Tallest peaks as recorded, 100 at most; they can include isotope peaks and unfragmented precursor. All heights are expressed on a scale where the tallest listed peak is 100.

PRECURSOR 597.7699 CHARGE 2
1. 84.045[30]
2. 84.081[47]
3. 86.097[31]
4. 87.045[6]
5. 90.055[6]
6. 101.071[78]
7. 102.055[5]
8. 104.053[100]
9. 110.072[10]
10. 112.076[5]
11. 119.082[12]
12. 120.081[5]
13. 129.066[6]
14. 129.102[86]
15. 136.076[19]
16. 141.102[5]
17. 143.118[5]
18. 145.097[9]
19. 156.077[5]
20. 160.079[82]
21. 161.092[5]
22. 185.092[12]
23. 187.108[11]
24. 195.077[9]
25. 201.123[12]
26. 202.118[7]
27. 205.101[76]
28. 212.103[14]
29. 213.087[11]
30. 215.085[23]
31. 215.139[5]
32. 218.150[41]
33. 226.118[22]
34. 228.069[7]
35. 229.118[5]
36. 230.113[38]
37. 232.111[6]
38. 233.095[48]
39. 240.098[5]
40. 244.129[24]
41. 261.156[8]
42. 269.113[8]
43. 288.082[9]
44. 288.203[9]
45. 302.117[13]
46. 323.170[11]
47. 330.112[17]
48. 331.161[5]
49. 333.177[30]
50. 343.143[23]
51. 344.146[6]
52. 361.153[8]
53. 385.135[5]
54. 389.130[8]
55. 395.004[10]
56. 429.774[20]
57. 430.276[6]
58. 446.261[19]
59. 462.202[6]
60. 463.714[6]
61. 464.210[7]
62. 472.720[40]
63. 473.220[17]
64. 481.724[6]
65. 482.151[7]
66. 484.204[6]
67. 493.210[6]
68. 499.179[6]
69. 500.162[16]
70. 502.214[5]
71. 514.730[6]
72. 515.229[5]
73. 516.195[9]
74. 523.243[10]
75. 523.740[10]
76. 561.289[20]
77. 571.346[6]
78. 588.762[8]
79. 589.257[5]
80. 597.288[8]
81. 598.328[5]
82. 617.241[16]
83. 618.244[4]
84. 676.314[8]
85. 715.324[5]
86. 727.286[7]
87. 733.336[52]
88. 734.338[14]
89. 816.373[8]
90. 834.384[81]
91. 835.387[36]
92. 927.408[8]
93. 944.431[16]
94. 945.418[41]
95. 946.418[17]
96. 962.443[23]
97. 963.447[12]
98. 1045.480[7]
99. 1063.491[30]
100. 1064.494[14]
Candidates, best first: {"MTQTGDDLDKA": "99%"}
Intensity explained: 66% | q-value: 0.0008
Fragment annotation: 84.05 (Imm-Q-NH3) | 84.08 (Imm-K-NH3) | 86.10 (Imm-L/I) | 90.06 (y1+) | 101.07 (Imm-Q) | 104.05 (Imm-M) | 201.12 (y2-NH3+) | 202.12 (int. TQ-CO) | 205.10 (a2+) | 212.10 (int. TQ-H2O) | 215.09 (b2-H2O+) | 218.15 (y2+) | 229.12 (int. DL) | 230.11 (int. TQ) | 233.10 (b2+) | 244.13 (int. DK) | 288.08 (int. GDD) | 331.16 (int. TQT) | 333.18 (y3+) | 343.14 (b3-H2O+) | 344.15 (int. DDL) | 361.15 (b3+) | 389.13 (int. TGDD) | 446.26 (y4+) | 462.20 (b4+) | 472.72 (y9-H2O++) | 473.22 (y9-H2O++ iso1) | 481.72 (y9++) | 523.24 (y10-H2O++) | 561.29 (y5+) | 588.76 (p-H2O++) | 676.31 (y6+) | 715.32 (y7-H2O+) | 733.34 (y7+) | 734.34 (y7+ iso1) | 816.37 (y8-H2O+) | 834.38 (y8+) | 835.39 (y8+ iso1) | 944.43 (y9-H2O+) | 945.42 (y9-NH3+) | 946.42 (y9-NH3+ iso1) | 962.44 (y9+) | 963.45 (y9+ iso1) | 1045.48 (y10-H2O+) | 1063.49 (y10+) | 1064.49 (y10+ iso1)

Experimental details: Organism: Caenorhabditis elegans. The sample: material: whole worms; genotype: wild type; time: day 5 of adulthood; extract: diGly (K-ε-GG) peptide enrichment; treatment: rpn-6 RNAi. Proteins were subjected to digestion with trypsin. Fragment spectra were generated by HCD and measured on Q Exactive HF.